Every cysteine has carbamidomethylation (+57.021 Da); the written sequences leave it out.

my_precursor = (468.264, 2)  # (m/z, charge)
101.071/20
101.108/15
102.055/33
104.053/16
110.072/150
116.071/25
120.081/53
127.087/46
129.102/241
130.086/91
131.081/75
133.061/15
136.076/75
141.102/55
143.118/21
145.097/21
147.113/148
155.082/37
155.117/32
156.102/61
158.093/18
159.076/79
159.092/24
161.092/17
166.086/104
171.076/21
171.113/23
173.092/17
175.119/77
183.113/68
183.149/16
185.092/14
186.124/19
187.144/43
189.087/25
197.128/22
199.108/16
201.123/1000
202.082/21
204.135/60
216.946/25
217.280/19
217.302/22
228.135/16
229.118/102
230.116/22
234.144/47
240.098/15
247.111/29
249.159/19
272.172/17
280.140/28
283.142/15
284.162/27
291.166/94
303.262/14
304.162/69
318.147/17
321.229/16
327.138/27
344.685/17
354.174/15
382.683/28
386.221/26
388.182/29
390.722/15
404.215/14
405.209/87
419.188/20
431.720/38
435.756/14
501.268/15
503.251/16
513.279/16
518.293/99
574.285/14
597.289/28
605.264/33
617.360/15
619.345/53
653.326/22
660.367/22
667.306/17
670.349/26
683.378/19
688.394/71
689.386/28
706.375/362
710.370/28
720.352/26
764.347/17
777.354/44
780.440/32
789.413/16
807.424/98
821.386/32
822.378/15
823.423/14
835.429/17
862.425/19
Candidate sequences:
- KPLSFESK - fairly high
PTMs: none | Molecular formula: C43H70N10O13 | Matched intensity: 16% | Bonds covered: 5 of 7 | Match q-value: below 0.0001 | From protein: Cadherin-20 (CDH20, Q9HBT6) | Position in protein: 339-346 | Species: Homo sapiens | Observed mass: 934.513 Da | Residues the ladder does not order: S4-E6
Ions assigned: 101.108 [a1]; 102.055 [imm(E)]; 120.081 [imm(F)]; 129.102 [y1-H2O]; 130.086 [y1-NH3]; 147.113 [y1]; 234.144 [y2]; 321.229 [b3-H2O]; 404.215 [y7^2]; 597.289 [y5]; 710.370 [y6]; 789.413 [b7]; 807.424 [y7]
Probably mixed in: DISTLNSGK, 2+, precursor 467.75. Ions: 204.135 [y2]; 229.118 [b2]; 291.166 [y3]; 405.209 [y4]; 518.293 [y5]; 706.375 [y7]

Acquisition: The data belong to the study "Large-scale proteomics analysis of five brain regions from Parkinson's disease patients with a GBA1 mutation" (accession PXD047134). Species: Homo sapiens. The sample: material: brain tissue; clinical group: idiopathic Parkinson's disease. Digestion: trypsin. Run on Q Exactive HF, fragmented with HCD.